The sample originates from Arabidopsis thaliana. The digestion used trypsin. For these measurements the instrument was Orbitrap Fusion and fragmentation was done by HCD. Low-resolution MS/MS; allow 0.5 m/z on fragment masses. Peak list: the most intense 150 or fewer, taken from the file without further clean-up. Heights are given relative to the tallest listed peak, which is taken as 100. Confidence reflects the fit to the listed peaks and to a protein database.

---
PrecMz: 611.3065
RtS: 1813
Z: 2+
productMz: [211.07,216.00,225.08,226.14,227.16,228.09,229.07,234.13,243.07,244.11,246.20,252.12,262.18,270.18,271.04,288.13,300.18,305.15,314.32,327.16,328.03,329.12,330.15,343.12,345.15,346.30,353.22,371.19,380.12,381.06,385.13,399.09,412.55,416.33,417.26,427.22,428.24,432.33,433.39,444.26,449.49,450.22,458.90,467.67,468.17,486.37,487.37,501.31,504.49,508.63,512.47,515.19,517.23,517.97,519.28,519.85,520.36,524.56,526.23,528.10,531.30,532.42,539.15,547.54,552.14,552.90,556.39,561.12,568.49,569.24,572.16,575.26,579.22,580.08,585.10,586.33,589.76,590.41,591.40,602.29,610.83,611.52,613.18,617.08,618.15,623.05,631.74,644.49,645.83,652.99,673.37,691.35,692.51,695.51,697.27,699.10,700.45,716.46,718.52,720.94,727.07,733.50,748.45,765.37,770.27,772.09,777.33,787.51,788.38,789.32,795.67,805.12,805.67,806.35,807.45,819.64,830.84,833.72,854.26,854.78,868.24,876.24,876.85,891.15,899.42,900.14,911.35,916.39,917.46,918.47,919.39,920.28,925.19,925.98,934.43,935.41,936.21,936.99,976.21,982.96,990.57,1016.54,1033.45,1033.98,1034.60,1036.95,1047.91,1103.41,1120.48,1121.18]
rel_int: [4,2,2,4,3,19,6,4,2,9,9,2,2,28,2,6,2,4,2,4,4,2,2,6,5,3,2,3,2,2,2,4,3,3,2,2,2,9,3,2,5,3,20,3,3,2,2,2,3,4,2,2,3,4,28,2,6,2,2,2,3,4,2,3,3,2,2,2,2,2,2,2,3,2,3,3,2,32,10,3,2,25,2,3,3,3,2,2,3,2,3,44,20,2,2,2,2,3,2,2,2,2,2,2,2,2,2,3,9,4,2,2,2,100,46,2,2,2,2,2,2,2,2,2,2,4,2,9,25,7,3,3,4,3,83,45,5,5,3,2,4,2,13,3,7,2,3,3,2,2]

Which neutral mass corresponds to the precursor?
From (m/z − 1.00728) × 2 we get 1220.598 Da.

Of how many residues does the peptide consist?
Its length is 12 residues.

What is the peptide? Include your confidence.
TSVQDTASSVAR
P(correct): 0.99

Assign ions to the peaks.
y_2-H2O = 228.09, y_2 = 246.20, b_3-H2O = 270.18, b_3 = 288.13, y_3-H2O = 327.16, y_3 = 345.15, b_4-NH3 = 399.09, y_4 = 432.33, y_4 13C = 433.39, y_9-H2O²⁺ = 458.90, y_5 = 519.28, b_5 = 531.30, y_6 = 590.41, y_6 13C = 591.40, y_7-H2O = 673.37, y_7 = 691.35, y_7 13C = 692.51, y_8-H2O = 788.38, y_8 = 806.35, y_8 13C = 807.45, y_9-H2O = 916.39, y_9-NH3 = 917.46, y_9-NH3 13C = 918.47, y_9 = 934.43, y_9 13C = 935.41, y_10 = 1033.45

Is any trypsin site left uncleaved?
Zero.

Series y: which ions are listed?
y2, y3, y4, y5, y6, y7, y8, y9 and y10.